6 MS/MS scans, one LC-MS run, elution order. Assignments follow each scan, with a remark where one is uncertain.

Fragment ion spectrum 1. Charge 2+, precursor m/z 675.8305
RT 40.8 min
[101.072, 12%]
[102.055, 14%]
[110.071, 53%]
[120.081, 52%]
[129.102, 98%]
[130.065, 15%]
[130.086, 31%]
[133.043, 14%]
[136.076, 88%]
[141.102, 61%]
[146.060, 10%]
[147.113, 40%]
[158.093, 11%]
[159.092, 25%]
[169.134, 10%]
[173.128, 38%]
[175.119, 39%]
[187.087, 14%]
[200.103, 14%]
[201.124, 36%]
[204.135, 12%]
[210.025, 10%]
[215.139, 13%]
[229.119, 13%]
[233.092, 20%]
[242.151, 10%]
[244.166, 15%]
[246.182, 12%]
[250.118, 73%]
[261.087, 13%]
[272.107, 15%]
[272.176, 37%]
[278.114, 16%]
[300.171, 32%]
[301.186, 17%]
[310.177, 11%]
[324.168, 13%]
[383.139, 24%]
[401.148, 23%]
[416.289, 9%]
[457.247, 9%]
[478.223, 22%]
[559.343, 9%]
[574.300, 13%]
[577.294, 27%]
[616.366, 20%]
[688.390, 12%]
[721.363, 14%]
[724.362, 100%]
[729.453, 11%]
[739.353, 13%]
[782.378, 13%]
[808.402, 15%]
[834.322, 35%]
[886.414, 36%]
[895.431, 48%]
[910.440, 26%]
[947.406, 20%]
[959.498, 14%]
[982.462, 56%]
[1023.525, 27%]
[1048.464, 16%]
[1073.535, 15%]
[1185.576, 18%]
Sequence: NYNDDLAEAVVK
Assignment confidence: almost certain
Theoretical neutral mass: 1349.6463 Da
Precursor mass error: +0.1 ppm
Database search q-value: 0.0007
Precursor neutral mass: 1349.646 Da
Cleavage: one end was not made by the enzyme
Peak labels:
[101.072, 12%] n/a
[102.055, 14%] Imm-E
[110.071, 53%] n/a
[120.081, 52%] n/a
[129.102, 98%] y1-H2O
[130.065, 15%] n/a
[130.086, 31%] y1-NH3
[133.043, 14%] n/a
[136.076, 88%] Imm-Y
[141.102, 61%] n/a
[146.060, 10%] n/a
[147.113, 40%] y1
[158.093, 11%] n/a
[159.092, 25%] n/a
[169.134, 10%] n/a
[173.128, 38%] n/a
[175.119, 39%] n/a
[187.087, 14%] n/a
[200.103, 14%] n/a
[201.124, 36%] n/a
[204.135, 12%] n/a
[210.025, 10%] n/a
[215.139, 13%] n/a
[229.119, 13%] n/a
[233.092, 20%] n/a
[242.151, 10%] n/a
[244.166, 15%] n/a
[246.182, 12%] y2
[250.118, 73%] a2
[261.087, 13%] b2-NH3
[272.107, 15%] n/a
[272.176, 37%] n/a
[278.114, 16%] b2
[300.171, 32%] y6-NH3++
[301.186, 17%] n/a
[310.177, 11%] n/a
[324.168, 13%] n/a
[383.139, 24%] n/a
[401.148, 23%] n/a
[416.289, 9%] y4
[457.247, 9%] n/a
[478.223, 22%] n/a
[559.343, 9%] n/a
[574.300, 13%] n/a
[577.294, 27%] n/a
[616.366, 20%] y6
[688.390, 12%] n/a
[721.363, 14%] n/a
[724.362, 100%] n/a
[729.453, 11%] y7
[739.353, 13%] n/a
[782.378, 13%] n/a
[808.402, 15%] n/a
[834.322, 35%] n/a
[886.414, 36%] n/a
[895.431, 48%] n/a
[910.440, 26%] n/a
[947.406, 20%] n/a
[959.498, 14%] y9
[982.462, 56%] n/a
[1023.525, 27%] n/a
[1048.464, 16%] n/a
[1073.535, 15%] y10
[1185.576, 18%] n/a

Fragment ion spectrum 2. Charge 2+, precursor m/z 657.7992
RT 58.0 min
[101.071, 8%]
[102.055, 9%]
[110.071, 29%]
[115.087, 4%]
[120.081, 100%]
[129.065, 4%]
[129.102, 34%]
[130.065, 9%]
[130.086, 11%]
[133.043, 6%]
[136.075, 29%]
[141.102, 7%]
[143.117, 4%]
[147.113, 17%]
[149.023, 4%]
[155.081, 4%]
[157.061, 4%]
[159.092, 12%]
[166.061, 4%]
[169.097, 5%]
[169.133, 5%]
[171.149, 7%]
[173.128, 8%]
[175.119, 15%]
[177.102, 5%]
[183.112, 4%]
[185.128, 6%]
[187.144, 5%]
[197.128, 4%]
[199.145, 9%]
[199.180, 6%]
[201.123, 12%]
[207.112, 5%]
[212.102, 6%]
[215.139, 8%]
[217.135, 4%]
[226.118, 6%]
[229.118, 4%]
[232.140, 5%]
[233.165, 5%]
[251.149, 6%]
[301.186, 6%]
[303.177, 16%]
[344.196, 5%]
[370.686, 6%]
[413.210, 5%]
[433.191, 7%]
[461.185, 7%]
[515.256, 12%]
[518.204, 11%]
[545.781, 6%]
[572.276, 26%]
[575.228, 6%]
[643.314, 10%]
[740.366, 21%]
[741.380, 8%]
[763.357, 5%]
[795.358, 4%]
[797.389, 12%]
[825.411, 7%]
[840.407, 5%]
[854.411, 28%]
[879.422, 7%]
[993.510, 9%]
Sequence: C[Pyro-carbamidomethyl]LGFGGPAGPDAGR
Assignment confidence: more likely than not
Precursor neutral mass: 1313.584 Da
Peak labels:
[101.071, 8%] internal AG-CO
[102.055, 9%] n/a
[110.071, 29%] n/a
[115.087, 4%] n/a
[120.081, 100%] Imm-F
[129.065, 4%] internal AG
[129.102, 34%] n/a
[130.065, 9%] n/a
[130.086, 11%] n/a
[133.043, 6%] n/a
[136.075, 29%] n/a
[141.102, 7%] internal PA-CO
[143.117, 4%] n/a
[147.113, 17%] n/a
[149.023, 4%] n/a
[155.081, 4%] internal GP
[157.061, 4%] n/a
[159.092, 12%] n/a
[166.061, 4%] n/a
[169.097, 5%] internal PA
[169.133, 5%] n/a
[171.149, 7%] n/a
[173.128, 8%] n/a
[175.119, 15%] y1
[177.102, 5%] n/a
[183.112, 4%] n/a
[185.128, 6%] n/a
[187.144, 5%] n/a
[197.128, 4%] n/a
[199.145, 9%] n/a
[199.180, 6%] n/a
[201.123, 12%] n/a
[207.112, 5%] n/a
[212.102, 6%] internal GGP
[215.139, 8%] n/a
[217.135, 4%] n/a
[226.118, 6%] internal GPA
[229.118, 4%] n/a
[232.140, 5%] y2
[233.165, 5%] n/a
[251.149, 6%] n/a
[301.186, 6%] n/a
[303.177, 16%] y3
[344.196, 5%] n/a
[370.686, 6%] y8++
[413.210, 5%] n/a
[433.191, 7%] a4
[461.185, 7%] b4
[515.256, 12%] y5
[518.204, 11%] b5
[545.781, 6%] n/a
[572.276, 26%] y6
[575.228, 6%] b6
[643.314, 10%] y7
[740.366, 21%] y8
[741.380, 8%] n/a
[763.357, 5%] n/a
[795.358, 4%] n/a
[797.389, 12%] y9
[825.411, 7%] n/a
[840.407, 5%] n/a
[854.411, 28%] y10
[879.422, 7%] n/a
[993.510, 9%] n/a

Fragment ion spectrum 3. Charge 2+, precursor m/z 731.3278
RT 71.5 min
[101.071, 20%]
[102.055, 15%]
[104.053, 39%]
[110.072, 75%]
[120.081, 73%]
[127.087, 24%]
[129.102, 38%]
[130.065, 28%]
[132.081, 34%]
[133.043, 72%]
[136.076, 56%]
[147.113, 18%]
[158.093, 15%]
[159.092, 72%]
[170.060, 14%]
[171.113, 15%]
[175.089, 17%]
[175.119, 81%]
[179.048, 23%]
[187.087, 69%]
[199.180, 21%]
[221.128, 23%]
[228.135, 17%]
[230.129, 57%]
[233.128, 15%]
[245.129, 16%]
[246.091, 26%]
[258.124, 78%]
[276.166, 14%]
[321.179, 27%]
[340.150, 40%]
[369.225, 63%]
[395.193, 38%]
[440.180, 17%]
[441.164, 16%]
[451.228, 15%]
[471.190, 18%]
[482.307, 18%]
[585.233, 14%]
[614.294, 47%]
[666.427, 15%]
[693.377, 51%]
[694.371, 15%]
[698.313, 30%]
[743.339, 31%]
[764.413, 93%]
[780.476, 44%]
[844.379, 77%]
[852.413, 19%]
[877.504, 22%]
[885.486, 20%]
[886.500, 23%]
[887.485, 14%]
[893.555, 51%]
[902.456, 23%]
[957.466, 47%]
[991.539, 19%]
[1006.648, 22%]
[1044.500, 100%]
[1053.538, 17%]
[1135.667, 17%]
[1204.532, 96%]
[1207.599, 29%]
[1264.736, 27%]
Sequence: AWC[Carbamidomethyl]SLTEYFER
Assignment confidence: almost certain
Theoretical neutral mass: 1460.6395 Da
Precursor mass error: +1.1 ppm
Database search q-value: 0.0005
Precursor neutral mass: 1460.641 Da
Cleavage: one end was not made by the enzyme
Peak labels:
[101.071, 20%] n/a
[102.055, 15%] Imm-E
[104.053, 39%] n/a
[110.072, 75%] n/a
[120.081, 73%] Imm-F
[127.087, 24%] n/a
[129.102, 38%] n/a
[130.065, 28%] n/a
[132.081, 34%] n/a
[133.043, 72%] Imm-C(cam)
[136.076, 56%] Imm-Y
[147.113, 18%] n/a
[158.093, 15%] y1-NH3
[159.092, 72%] Imm-W
[170.060, 14%] n/a
[171.113, 15%] n/a
[175.089, 17%] n/a
[175.119, 81%] y1
[179.048, 23%] n/a
[187.087, 69%] n/a
[199.180, 21%] n/a
[221.128, 23%] n/a
[228.135, 17%] n/a
[230.129, 57%] a2
[233.128, 15%] n/a
[245.129, 16%] n/a
[246.091, 26%] n/a
[258.124, 78%] b2
[276.166, 14%] n/a
[321.179, 27%] n/a
[340.150, 40%] n/a
[369.225, 63%] n/a
[395.193, 38%] n/a
[440.180, 17%] internal EYF
[441.164, 16%] n/a
[451.228, 15%] y3
[471.190, 18%] n/a
[482.307, 18%] n/a
[585.233, 14%] n/a
[614.294, 47%] y4
[666.427, 15%] n/a
[693.377, 51%] n/a
[694.371, 15%] n/a
[698.313, 30%] n/a
[743.339, 31%] y5
[764.413, 93%] n/a
[780.476, 44%] n/a
[844.379, 77%] y6
[852.413, 19%] n/a
[877.504, 22%] n/a
[885.486, 20%] n/a
[886.500, 23%] n/a
[887.485, 14%] n/a
[893.555, 51%] n/a
[902.456, 23%] n/a
[957.466, 47%] y7
[991.539, 19%] n/a
[1006.648, 22%] n/a
[1044.500, 100%] y8
[1053.538, 17%] n/a
[1135.667, 17%] n/a
[1204.532, 96%] y9
[1207.599, 29%] n/a
[1264.736, 27%] n/a

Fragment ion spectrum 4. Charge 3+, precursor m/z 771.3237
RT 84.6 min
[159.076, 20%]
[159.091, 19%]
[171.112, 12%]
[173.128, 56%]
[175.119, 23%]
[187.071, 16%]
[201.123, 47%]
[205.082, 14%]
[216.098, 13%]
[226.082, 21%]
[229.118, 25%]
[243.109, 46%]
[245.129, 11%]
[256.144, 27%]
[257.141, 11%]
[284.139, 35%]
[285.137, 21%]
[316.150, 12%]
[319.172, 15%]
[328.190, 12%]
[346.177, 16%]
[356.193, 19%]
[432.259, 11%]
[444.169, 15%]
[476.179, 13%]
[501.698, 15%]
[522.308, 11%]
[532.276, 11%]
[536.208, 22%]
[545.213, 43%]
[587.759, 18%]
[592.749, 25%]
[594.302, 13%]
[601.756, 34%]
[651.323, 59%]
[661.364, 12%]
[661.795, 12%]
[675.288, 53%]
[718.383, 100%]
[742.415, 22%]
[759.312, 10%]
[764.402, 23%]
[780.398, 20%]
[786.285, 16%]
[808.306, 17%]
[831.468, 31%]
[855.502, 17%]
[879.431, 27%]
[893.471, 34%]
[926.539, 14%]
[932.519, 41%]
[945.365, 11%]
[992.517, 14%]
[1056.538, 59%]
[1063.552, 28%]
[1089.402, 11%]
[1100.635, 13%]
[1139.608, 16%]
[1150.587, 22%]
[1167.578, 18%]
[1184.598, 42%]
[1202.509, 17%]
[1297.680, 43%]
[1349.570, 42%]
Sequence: HFDC[Carbamidomethyl]TFHGSIFPWC[Carbamidomethyl]SLDAD
Assignment confidence: highly likely
Theoretical neutral mass: 2310.9463 Da
Precursor mass error: +1.3 ppm
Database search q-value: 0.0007
Precursor neutral mass: 2310.949 Da
Cleavage: one end was not made by the enzyme
Peak labels:
[159.076, 20%] n/a
[159.091, 19%] Imm-W
[171.112, 12%] n/a
[173.128, 56%] n/a
[175.119, 23%] n/a
[187.071, 16%] y2-H2O
[201.123, 47%] n/a
[205.082, 14%] y2
[216.098, 13%] n/a
[226.082, 21%] n/a
[229.118, 25%] n/a
[243.109, 46%] n/a
[245.129, 11%] n/a
[256.144, 27%] n/a
[257.141, 11%] a2
[284.139, 35%] n/a
[285.137, 21%] b2
[316.150, 12%] internal SLD
[319.172, 15%] n/a
[328.190, 12%] n/a
[346.177, 16%] n/a
[356.193, 19%] n/a
[432.259, 11%] n/a
[444.169, 15%] internal PWC[Carbamidomethyl]
[476.179, 13%] internal C[Carbamidomethyl]SLD
[501.698, 15%] b8++
[522.308, 11%] n/a
[532.276, 11%] n/a
[536.208, 22%] b9-H2O++
[545.213, 43%] b9++
[587.759, 18%] n/a
[592.749, 25%] b10-H2O++
[594.302, 13%] n/a
[601.756, 34%] b10++
[651.323, 59%] n/a
[661.364, 12%] n/a
[661.795, 12%] n/a
[675.288, 53%] b11++
[718.383, 100%] n/a
[742.415, 22%] n/a
[759.312, 10%] internal PWC[Carbamidomethyl]SLD
[764.402, 23%] n/a
[780.398, 20%] n/a
[786.285, 16%] n/a
[808.306, 17%] b6
[831.468, 31%] n/a
[855.502, 17%] n/a
[879.431, 27%] n/a
[893.471, 34%] n/a
[926.539, 14%] n/a
[932.519, 41%] n/a
[945.365, 11%] b7
[992.517, 14%] n/a
[1056.538, 59%] n/a
[1063.552, 28%] n/a
[1089.402, 11%] n/a
[1100.635, 13%] n/a
[1139.608, 16%] n/a
[1150.587, 22%] n/a
[1167.578, 18%] n/a
[1184.598, 42%] n/a
[1202.509, 17%] b10
[1297.680, 43%] n/a
[1349.570, 42%] b11

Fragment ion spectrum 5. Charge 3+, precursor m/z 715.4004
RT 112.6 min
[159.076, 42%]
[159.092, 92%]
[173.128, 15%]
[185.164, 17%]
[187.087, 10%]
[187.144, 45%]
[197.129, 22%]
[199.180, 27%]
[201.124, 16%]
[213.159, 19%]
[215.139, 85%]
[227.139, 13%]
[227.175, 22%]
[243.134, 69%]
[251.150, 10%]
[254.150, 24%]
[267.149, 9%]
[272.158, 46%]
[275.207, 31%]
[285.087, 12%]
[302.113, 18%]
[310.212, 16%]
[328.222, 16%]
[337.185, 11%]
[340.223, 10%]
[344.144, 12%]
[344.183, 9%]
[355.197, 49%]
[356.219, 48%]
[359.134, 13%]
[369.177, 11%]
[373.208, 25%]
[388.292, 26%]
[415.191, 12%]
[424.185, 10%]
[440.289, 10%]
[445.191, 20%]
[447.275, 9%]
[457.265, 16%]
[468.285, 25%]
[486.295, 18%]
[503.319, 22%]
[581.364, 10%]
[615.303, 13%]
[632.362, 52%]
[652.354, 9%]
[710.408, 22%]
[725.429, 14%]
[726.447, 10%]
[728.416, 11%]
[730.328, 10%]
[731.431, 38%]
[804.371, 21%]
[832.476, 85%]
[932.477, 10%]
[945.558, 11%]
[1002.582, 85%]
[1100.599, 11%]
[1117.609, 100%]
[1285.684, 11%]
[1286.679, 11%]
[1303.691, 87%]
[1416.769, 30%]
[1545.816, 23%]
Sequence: none found
Precursor neutral mass: 2143.179 Da

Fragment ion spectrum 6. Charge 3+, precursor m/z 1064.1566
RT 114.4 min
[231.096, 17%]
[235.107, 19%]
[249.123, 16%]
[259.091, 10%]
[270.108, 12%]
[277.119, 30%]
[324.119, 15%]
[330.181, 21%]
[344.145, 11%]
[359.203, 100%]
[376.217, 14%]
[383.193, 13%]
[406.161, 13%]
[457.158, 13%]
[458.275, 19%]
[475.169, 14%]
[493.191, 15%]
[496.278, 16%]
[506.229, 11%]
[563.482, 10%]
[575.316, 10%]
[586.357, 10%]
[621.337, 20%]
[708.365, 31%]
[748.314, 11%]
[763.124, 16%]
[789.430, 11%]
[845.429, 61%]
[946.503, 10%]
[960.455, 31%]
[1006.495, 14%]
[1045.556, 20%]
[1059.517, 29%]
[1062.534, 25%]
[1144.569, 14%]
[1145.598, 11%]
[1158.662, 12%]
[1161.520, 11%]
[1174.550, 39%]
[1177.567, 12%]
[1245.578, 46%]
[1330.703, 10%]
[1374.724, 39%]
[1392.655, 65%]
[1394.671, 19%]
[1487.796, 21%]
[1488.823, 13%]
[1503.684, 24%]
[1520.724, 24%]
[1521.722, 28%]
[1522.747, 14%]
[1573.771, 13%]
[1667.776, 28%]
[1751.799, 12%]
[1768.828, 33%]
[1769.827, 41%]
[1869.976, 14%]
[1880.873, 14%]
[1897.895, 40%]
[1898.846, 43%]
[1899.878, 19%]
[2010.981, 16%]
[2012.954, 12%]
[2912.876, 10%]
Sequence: ISFEETEEDVIETFQFADVDHSYVPSR picked at isotope +1
Assignment confidence: almost certain
Theoretical neutral mass: 3188.4462 Da
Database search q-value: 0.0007
Precursor neutral mass: 3189.448 Da (M+1 peak)
Peak labels:
[231.096, 17%] internal ET
[235.107, 19%] internal SF
[249.123, 16%] internal TF
[259.091, 10%] internal EE
[270.108, 12%] n/a
[277.119, 30%] internal FE
[324.119, 15%] n/a
[330.181, 21%] b3-H2O
[344.145, 11%] internal EDV
[359.203, 100%] y3
[376.217, 14%] n/a
[383.193, 13%] n/a
[406.161, 13%] internal FEE
[457.158, 13%] n/a
[458.275, 19%] y4
[475.169, 14%] internal TEED
[493.191, 15%] internal SFEE
[496.278, 16%] n/a
[506.229, 11%] n/a
[563.482, 10%] n/a
[575.316, 10%] n/a
[586.357, 10%] n/a
[621.337, 20%] y5
[708.365, 31%] y6
[748.314, 11%] n/a
[763.124, 16%] n/a
[789.430, 11%] n/a
[845.429, 61%] y7
[946.503, 10%] n/a
[960.455, 31%] y8
[1006.495, 14%] n/a
[1045.556, 20%] n/a
[1059.517, 29%] y9
[1062.534, 25%] n/a
[1144.569, 14%] n/a
[1145.598, 11%] n/a
[1158.662, 12%] n/a
[1161.520, 11%] n/a
[1174.550, 39%] y10
[1177.567, 12%] y20++
[1245.578, 46%] y11
[1330.703, 10%] n/a
[1374.724, 39%] n/a
[1392.655, 65%] y12
[1394.671, 19%] n/a
[1487.796, 21%] n/a
[1488.823, 13%] n/a
[1503.684, 24%] y13-NH3
[1520.724, 24%] y13
[1521.722, 28%] y13 isotope
[1522.747, 14%] n/a
[1573.771, 13%] n/a
[1667.776, 28%] y14
[1751.799, 12%] y15-NH3
[1768.828, 33%] y15
[1769.827, 41%] y15 isotope
[1869.976, 14%] n/a
[1880.873, 14%] y16-NH3
[1897.895, 40%] y16
[1898.846, 43%] n/a
[1899.878, 19%] n/a
[2010.981, 16%] y17
[2012.954, 12%] n/a
[2912.876, 10%] n/a

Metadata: The sample analysed here came from Ovis aries. The sample: strain: hair sheep. Proteins were proteolysed with trypsin. Source instrument: Q Exactive Plus.